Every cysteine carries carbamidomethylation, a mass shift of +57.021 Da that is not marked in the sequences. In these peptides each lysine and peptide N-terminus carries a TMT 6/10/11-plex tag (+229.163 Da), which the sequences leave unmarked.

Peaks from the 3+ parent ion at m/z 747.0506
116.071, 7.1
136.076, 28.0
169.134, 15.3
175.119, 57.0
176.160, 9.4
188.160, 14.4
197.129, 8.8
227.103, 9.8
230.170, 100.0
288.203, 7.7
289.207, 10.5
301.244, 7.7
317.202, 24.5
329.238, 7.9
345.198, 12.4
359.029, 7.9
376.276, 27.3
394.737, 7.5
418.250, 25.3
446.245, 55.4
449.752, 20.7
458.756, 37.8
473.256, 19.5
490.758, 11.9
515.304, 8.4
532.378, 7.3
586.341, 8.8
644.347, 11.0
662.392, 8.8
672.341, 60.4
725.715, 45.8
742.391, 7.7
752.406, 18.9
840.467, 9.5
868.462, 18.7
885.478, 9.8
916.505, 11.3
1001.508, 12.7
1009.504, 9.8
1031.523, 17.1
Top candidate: SEPEPVYIDEGKM(+15.99)DR [firm]
Mods: oxidation on M13; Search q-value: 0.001; Organism: Mus musculus; Residues the ladder does not order: P3-E4, P5-V6, I8-D9, E10-D14
Peak assignments: y1 at 175.119 | y6²⁺ at 490.758 | b1 at 317.202 | b2 at 446.245 | b4 at 672.341 | b6 at 868.462 | b7 at 1031.523 | y6-CH4SO at 916.505 | y6-CH4SO²⁺ at 458.756 | a1 at 289.207 | a2 at 418.250 | a3 at 515.304 | a4 at 644.347 | a6 at 840.467 | precursor-CH4SO³⁺ at 725.715 | immonium Y at 136.076 | tag ion at 230.170

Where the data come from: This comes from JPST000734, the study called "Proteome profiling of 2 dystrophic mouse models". Species: Mus musculus. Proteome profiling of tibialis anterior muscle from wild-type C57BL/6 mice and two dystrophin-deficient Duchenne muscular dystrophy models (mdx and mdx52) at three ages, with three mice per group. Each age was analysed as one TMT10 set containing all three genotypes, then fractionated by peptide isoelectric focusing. The sample: strain: C57BL/6 background; material: tibialis anterior muscle; health: mixed: healthy and Duchenne muscular dystrophy models; multiplexed genotypes: wild type, mdx, mdx52 (3 mice each); fraction: IEF fraction 27. The enzyme used for digestion was trypsin. Fragmentation was carried out by HCD, with Q Exactive as the instrument.